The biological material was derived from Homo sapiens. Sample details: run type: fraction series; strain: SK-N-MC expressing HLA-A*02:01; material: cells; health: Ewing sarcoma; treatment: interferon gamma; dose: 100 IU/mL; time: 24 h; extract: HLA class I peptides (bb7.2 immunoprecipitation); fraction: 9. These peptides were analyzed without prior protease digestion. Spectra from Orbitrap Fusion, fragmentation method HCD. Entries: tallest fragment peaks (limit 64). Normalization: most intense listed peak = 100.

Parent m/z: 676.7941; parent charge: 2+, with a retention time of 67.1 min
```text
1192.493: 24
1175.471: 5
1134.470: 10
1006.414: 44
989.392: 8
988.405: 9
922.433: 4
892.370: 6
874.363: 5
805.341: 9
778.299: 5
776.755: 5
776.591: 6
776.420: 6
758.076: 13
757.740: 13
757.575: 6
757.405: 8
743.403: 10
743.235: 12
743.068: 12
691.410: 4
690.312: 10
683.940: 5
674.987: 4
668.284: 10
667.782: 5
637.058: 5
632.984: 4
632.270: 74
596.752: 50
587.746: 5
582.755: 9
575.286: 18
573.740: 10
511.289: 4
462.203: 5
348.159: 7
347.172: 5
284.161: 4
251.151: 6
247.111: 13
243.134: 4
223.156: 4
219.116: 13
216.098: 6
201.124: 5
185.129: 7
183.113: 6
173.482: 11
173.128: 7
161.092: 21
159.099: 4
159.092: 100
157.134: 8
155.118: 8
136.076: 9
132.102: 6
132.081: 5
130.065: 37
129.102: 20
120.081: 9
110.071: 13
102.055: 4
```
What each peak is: W immonium (159.092), y_2 (161.092), int VT-28 (173.128), b_2-64 (183.113), int VT (201.124), int TN (216.098), a_2 (219.116), b_2 (247.111), b_3-64 (284.161), y_3 (347.172), b_3 (348.159), b_4 (462.203), b_5-64 (511.289), b_5 (575.286), parent-18(2+) (667.782), parent-17(2+) (668.284), b_6 (690.312), y_7 (778.299), b_7 (805.341), b_8-18 (874.363), b_8 (892.370), b_9-18 (988.405), b_9-17 (989.392), b_9 (1006.414), b_10-17 (1175.471), b_10 (1192.493)
Possible peptides:
1. M[Oxidation]VTNLDDSNWAA - almost certain
Molecular formula: C56H85N15O22S; Error: +1.6 ppm; Intensity explained: 45%; Bond coverage: 9 of 11; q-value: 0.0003; Precursor neutral mass: 1351.574 Da; Order taken from the database: M1-V2